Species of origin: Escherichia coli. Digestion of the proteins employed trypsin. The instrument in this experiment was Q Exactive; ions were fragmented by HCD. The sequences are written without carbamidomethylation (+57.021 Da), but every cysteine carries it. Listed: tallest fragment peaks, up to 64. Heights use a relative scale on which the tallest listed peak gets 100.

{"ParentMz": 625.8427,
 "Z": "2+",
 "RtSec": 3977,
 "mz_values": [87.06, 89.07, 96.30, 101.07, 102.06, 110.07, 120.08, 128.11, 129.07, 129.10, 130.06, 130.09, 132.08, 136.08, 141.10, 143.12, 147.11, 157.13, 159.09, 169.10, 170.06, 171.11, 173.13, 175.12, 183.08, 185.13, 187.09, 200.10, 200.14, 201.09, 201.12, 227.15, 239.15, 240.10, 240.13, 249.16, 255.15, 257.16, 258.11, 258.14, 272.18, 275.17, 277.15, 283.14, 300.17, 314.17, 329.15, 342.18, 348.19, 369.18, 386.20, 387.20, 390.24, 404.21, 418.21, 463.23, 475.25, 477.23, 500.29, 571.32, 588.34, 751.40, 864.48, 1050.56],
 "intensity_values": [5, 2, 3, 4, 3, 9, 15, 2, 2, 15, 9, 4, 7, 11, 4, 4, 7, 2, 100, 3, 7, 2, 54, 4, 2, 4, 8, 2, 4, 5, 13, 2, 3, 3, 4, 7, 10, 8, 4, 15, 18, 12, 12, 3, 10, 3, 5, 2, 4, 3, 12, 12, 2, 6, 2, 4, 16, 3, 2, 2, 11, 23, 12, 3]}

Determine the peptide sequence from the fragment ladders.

Since the precursor at m/z 625.8427 has charge 2+, its neutral mass is 1249.671 Da.

With water plus a proton (19.018) as the starting point, the y ladder from the C-terminus reads:
y1 147.11: +128.09 = K
y2 275.17: +128.06 = Q
y3 404.21: +129.04 = E
y4 475.25: +71.04 = A
y5 588.34: +113.09 = L/I
y6 751.40: +163.06 = Y
y7 864.48: +113.08 = L/I
y8 1050.56: +186.08 = W
From the last y ion up to MH+: 200.12 = possibly L/I + S, or T + V

b fragments, read from the N-terminus, starting with one proton (1.007):
b2 201.12: +200.11 = possibly L/I + S, or T + V
b3 387.20: +186.08 = W
b4 500.29: +113.09 = L/I

Reading, N- to C-terminus: (200.11 Da)WLYLAEQK (unresolved stretches are given as masses). L stands for leucine or isoleucine, which have the same mass.

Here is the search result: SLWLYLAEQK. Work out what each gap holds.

The gap of 200.11 is SL, calculated 200.116.
Peptide mass: 1249.671 Da (calculated).

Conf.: 0.99
Explained peaks: imm. Q 101.07; imm. E 102.06; y1-18 129.10; y1-17 130.09; imm. Y 136.08; y1 147.11; int(LA-28) 157.13; imm. W 159.09; a2 173.13; int(AE-18) 183.08; int(LA) 185.13; int(AE) 201.09; b2 201.12; int(EQ-18) 240.10; int(LY-28) 249.16; y2-18 257.16; int(EQ) 258.11; y2-17 258.14; int(LW-28) 272.18; y2 275.17; int(LY) 277.15; int(LW) 300.17; int(LAE) 314.17; int(AEQ) 329.15; int(YLA) 348.19; y3-18 386.20; b3 387.20; int(LYL) 390.24; y3 404.21; int(WLY) 463.23; y4 475.25; int(YLAE) 477.23; b4 500.29; y5 588.34; y6 751.40; y7 864.48; y8 1050.56